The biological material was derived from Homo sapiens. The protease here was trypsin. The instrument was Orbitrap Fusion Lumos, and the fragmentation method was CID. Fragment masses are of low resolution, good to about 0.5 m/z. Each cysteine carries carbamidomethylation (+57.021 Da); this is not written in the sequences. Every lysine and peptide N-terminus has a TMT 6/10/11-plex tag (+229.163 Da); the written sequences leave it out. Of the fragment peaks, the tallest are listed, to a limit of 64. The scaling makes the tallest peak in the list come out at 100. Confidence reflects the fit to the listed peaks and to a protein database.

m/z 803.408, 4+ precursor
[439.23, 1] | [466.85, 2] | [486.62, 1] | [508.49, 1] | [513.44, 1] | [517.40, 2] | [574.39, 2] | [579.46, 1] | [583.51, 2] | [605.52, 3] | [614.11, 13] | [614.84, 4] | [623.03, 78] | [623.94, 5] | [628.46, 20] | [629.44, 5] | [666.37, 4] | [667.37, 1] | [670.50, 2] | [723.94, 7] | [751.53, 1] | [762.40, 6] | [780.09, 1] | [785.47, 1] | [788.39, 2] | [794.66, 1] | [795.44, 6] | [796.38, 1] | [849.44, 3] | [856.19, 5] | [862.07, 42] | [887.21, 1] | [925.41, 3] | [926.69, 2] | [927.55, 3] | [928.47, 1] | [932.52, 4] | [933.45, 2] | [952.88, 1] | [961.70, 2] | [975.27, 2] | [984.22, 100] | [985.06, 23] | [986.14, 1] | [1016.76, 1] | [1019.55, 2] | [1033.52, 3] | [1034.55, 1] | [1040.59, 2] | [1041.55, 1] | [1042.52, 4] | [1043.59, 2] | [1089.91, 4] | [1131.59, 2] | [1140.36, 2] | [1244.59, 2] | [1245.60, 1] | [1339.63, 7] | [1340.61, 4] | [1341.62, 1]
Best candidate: VLADPSDDTKGFFDPNTHENLTYR (almost certain)
Elemental formula: C137[13C]8H218N34[15N]2O46 | Theoretical neutral mass: 3209.6035 Da | Share of listed intensity explained: 73% | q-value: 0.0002 | Protein: Plectin (PLEC, Q15149) | Protein positions: 3638-3661 | Neutral mass: 3209.603 Da
Peak assignments:
[439.23, 1] (unassigned) | [466.85, 2] (y7++) | [486.62, 1] (unassigned) | [508.49, 1] (unassigned) | [513.44, 1] (unassigned) | [517.40, 2] (y8++) | [574.39, 2] (unassigned) | [579.46, 1] (unassigned) | [583.51, 2] (unassigned) | [605.52, 3] (unassigned) | [614.11, 13] (y10-H2O++) | [614.84, 4] (unassigned) | [623.03, 78] (y10++) | [623.94, 5] (unassigned) | [628.46, 20] (b4) | [629.44, 5] (b4 isotope) | [666.37, 4] (y5) | [667.37, 1] (y5 isotope) | [670.50, 2] (unassigned) | [723.94, 7] (unassigned) | [751.53, 1] (unassigned) | [762.40, 6] (unassigned) | [780.09, 1] (unassigned) | [785.47, 1] (unassigned) | [788.39, 2] (unassigned) | [794.66, 1] (unassigned) | [795.44, 6] (y6) | [796.38, 1] (y6 isotope) | [849.44, 3] (unassigned) | [856.19, 5] (unassigned) | [862.07, 42] (y20+++) | [887.21, 1] (unassigned) | [925.41, 3] (unassigned) | [926.69, 2] (b13++) | [927.55, 3] (b7) | [928.47, 1] (b7 isotope) | [932.52, 4] (y7) | [933.45, 2] (y7 isotope) | [952.88, 1] (unassigned) | [961.70, 2] (unassigned) | [975.27, 2] (unassigned) | [984.22, 100] (b14++) | [985.06, 23] (unassigned) | [986.14, 1] (unassigned) | [1016.76, 1] (unassigned) | [1019.55, 2] (unassigned) | [1033.52, 3] (y8) | [1034.55, 1] (y8 isotope) | [1040.59, 2] (unassigned) | [1041.55, 1] (unassigned) | [1042.52, 4] (b8) | [1043.59, 2] (b8 isotope) | [1089.91, 4] (unassigned) | [1131.59, 2] (unassigned) | [1140.36, 2] (b17++) | [1244.59, 2] (unassigned) | [1245.60, 1] (unassigned) | [1339.63, 7] (unassigned) | [1340.61, 4] (unassigned) | [1341.62, 1] (unassigned)